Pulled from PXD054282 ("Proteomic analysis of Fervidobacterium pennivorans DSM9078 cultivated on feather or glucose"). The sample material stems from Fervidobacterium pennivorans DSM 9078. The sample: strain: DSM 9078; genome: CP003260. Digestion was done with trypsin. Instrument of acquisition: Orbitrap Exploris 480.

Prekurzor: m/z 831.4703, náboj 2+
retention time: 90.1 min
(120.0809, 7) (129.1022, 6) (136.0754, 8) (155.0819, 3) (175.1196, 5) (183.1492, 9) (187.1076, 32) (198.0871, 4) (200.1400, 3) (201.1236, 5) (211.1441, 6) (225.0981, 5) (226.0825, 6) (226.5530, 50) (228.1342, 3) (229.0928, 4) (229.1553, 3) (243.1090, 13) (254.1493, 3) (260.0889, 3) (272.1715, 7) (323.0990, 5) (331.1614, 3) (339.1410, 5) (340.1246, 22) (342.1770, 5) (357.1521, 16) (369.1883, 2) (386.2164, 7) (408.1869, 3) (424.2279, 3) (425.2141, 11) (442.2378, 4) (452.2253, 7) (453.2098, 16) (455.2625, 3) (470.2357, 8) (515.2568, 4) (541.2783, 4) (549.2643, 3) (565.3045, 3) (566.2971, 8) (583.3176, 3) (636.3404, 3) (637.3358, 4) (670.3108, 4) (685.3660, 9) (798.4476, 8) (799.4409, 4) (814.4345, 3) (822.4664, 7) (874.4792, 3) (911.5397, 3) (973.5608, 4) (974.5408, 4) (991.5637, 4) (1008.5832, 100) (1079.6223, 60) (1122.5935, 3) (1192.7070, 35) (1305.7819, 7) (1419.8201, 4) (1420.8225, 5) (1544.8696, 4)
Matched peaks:
175.1196	y1 +R
272.1715	y2 +P
386.2164	y3 +N
515.2568	y4 +E
685.3660	y6 +GI
798.4476	y7 +L
911.5397	y8 +I
1008.5832	y9 +P
1079.6223	y10 +A
1192.7070	y11 +L
1305.7819	y12 +L
1419.8201	y13 +N
243.1090	b2 +QN
357.1521	b3 +N
470.2357	b4 +L
583.3176	b5 +L
369.1883	y3-NH3
991.5637	y9-NH3
225.0981	b2-H2O
226.0825	b2-NH3
339.1410	b3-H2O
340.1246	b3-NH3
452.2253	b4-H2O
453.2098	b4-NH3
565.3045	b5-H2O
566.2971	b5-NH3
636.3404	b6-H2O
637.3358	b6-NH3
442.2378	a4
822.4664	p-H2O^2+
183.1492	internal PI-CO
200.1400	internal NL-CO
211.1441	internal PI
228.1342	internal NL
229.0928	internal NN
342.1770	internal NNL
455.2625	internal NNLL
1420.8225	y13 isotope
Candidates, best first:
  QNNLLAPILGIENPR (confidence 99%)
PTMs: none
Formula: C73H124N22O22
Theoretical neutral mass: 1660.9261 Da
Explained intensity: 69%
Cleavages seen: 12 of 14
Taxon: Fervidobacterium pennivorans
Neutral mass: 1660.926 Da
Peptide ends: one end was not made by the enzyme